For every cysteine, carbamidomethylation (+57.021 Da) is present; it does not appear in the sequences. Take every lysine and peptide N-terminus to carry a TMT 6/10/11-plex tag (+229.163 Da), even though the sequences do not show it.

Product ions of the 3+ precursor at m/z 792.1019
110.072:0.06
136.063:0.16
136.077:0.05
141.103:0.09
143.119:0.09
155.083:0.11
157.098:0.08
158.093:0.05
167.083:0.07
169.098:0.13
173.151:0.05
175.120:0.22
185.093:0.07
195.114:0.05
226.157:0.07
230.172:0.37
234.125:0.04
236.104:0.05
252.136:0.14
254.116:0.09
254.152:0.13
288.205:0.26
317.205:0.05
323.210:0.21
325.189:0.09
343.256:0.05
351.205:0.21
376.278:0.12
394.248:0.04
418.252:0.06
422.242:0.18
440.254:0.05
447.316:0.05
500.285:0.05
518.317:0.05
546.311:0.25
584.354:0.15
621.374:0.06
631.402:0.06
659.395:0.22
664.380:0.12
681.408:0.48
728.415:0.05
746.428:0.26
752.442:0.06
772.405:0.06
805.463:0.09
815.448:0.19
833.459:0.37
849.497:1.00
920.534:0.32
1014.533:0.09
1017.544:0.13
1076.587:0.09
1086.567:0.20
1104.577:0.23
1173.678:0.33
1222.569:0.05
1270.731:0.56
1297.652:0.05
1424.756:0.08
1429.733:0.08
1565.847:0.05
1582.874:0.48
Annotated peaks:
175.12 → y1 +R
584.35 → y6
681.41 → y7 +P
752.44 → y8 +A
849.50 → y9 +P
920.53 → y10 +A
1173.68 → y13 +PGV
1270.73 → y14 +P
317.21 → b1 +S
418.25 → b2 +T
546.31 → b3 +Q
659.40 → b4 +L
746.43 → b5 +S
833.46 → b6 +S
1017.54 → b8 +PS
1104.58 → b9 +S
158.09 → y1-NH3
664.38 → y7-NH3
728.42 → b5-H2O
815.45 → b6-H2O
1086.57 → b9-H2O
518.32 → a3
631.40 → a4
805.46 → a6
1076.59 → a9
141.10 → internal AP-CO
155.08 → internal PG
157.10 → internal GV
167.08 → internal SP-H2O
169.10 → internal AP
185.09 → internal SP
195.11 → internal PP
252.14 → internal PPG
254.15 → internal PGV
325.19 → internal PGVA
351.21 → internal PPGV
422.24 → internal PPGVA
230.17 → cleaved tag
Potential peptides:
#1 STQLSSPSSPPGVAPAPPVGGVR, secure, 99%
Intensity explained: 74%
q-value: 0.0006

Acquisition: Biological source: Cupriavidus necator H16. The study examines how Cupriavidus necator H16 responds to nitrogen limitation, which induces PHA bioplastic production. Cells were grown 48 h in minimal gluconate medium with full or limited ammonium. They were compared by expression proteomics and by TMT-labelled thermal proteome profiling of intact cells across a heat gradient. The sample: strain: H16; material: cells. The enzyme used for digestion was trypsin. Mass spectrometer used: Q Exactive. Multiply charged fragments may be listed at their singly charged m/z, since the data were charge-deconvoluted.